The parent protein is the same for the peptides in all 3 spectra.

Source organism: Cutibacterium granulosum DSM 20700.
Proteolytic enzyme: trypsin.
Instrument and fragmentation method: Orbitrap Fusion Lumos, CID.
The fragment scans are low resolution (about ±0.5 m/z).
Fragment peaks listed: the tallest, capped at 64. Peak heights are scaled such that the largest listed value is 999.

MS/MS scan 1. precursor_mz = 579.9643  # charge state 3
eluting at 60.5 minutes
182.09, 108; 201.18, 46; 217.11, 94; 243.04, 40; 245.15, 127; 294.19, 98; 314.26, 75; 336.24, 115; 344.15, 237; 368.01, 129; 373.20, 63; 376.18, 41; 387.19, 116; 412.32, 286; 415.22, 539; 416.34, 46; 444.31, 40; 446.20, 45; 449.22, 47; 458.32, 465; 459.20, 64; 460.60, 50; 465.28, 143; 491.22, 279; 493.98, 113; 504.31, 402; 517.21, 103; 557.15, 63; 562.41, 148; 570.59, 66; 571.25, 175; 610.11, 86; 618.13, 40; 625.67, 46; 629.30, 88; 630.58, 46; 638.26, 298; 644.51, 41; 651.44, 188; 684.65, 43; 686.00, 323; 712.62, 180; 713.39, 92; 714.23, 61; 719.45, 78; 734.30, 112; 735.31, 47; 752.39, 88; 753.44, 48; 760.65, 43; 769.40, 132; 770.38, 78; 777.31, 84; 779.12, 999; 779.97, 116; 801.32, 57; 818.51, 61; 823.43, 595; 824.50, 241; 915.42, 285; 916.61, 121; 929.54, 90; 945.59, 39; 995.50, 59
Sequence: MGHIELAAPVTHIWY
Assignment confidence: near certain, 99%
Fragment matches: 182.09 = y1, 368.01 = y2, 618.13 = y4, 719.45 = y5, 818.51 = y6, 915.42 = y7, 458.32 = y7^2+, 493.98 = y8^2+, 752.39 = b7, 823.43 = b8, 412.32 = b8^2+, 460.60 = b9^2+, 629.30 = b12^2+, 686.00 = b13^2+, 779.12 = b14^2+, 449.22 = y7-H2O^2+, 734.30 = b7-H2O, 735.31 = b7-H2O 13C, 753.44 = b7 13C, 824.50 = b8 13C, 916.61 = y7 13C

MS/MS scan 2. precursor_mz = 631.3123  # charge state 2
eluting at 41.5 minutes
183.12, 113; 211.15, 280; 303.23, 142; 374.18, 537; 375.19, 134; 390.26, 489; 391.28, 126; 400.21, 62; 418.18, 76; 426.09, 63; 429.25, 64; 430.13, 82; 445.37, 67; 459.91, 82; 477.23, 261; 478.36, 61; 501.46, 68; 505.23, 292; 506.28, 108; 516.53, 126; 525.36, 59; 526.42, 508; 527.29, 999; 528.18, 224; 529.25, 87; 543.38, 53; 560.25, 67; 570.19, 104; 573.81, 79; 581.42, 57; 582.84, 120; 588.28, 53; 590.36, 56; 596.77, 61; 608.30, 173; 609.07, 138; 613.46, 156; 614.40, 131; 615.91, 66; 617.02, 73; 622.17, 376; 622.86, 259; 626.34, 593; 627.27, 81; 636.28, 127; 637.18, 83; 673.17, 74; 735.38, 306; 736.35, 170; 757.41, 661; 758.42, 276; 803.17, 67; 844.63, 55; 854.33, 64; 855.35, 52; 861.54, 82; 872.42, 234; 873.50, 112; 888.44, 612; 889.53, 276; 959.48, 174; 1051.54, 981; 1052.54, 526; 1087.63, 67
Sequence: PIYMMVHSGAR
Assignment confidence: near certain, 99%
Fragment matches: 303.23 = y3, 390.26 = y4, 527.29 = y5, 626.34 = y6, 757.41 = y7, 888.44 = y8, 1051.54 = y9, 526.42 = y9^2+, 582.84 = y10^2+, 211.15 = b2, 374.18 = b3, 505.23 = b4, 636.28 = b5, 735.38 = b6, 872.42 = b7, 959.48 = b8, 1087.63 = b10, 573.81 = y10-H2O^2+, 854.33 = b7-H2O, 183.12 = a2, 477.23 = a4, 608.30 = y6-H2O or a5, 622.17 = p-H2O^2+, 375.19 = b3 13C, 391.28 = y4 13C, 506.28 = b4 13C, 528.18 = y5 13C, 627.27 = y6 13C, 736.35 = b6 13C, 758.42 = y7 13C, 873.50 = b7 13C, 889.53 = y8 13C, 1052.54 = y9 13C

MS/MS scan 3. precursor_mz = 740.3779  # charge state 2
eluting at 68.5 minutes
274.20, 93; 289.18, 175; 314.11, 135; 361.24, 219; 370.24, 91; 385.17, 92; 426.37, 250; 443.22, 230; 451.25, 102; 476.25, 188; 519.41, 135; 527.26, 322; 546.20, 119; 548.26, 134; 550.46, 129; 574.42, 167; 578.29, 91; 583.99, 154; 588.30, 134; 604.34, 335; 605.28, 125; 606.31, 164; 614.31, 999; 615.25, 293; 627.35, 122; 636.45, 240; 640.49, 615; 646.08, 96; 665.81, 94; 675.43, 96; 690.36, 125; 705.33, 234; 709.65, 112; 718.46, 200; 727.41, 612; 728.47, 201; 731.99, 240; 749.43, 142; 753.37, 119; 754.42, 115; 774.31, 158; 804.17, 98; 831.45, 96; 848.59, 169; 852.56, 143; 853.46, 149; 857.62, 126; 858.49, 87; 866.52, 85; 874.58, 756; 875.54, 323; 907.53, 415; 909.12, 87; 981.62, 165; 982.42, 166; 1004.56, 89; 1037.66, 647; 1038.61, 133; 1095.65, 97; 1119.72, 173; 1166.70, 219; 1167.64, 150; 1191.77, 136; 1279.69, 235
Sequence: TVLEYFISTHGGR
Assignment confidence: very likely, 90%
Fragment matches: 289.18 = y3, 426.37 = y4, 527.26 = y5, 614.31 = y6, 727.41 = y7, 874.58 = y8, 1037.66 = y9, 519.41 = y9^2+, 1166.70 = y10, 583.99 = y10^2+, 1279.69 = y11, 640.49 = y11^2+, 314.11 = b3, 443.22 = b4, 606.31 = b5, 753.37 = b6, 866.52 = b7, 1191.77 = b10, 588.30 = b5-H2O, 848.59 = b7-H2O, 578.29 = a5, 615.25 = y6 13C, 728.47 = y7 13C, 875.54 = y8 13C, 1038.61 = y9 13C, 1167.64 = y10 13C

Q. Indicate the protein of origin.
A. DNA-directed RNA polymerase subunit beta' (rpoC, A0A9X5LVD1).

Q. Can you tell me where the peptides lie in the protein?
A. MGHIELAAPVTHIWY (92-106), PIYMMVHSGAR (780-790), TVLEYFISTHGGR (827-839).

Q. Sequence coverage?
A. covered=39; length=1293 residues; coverage=3%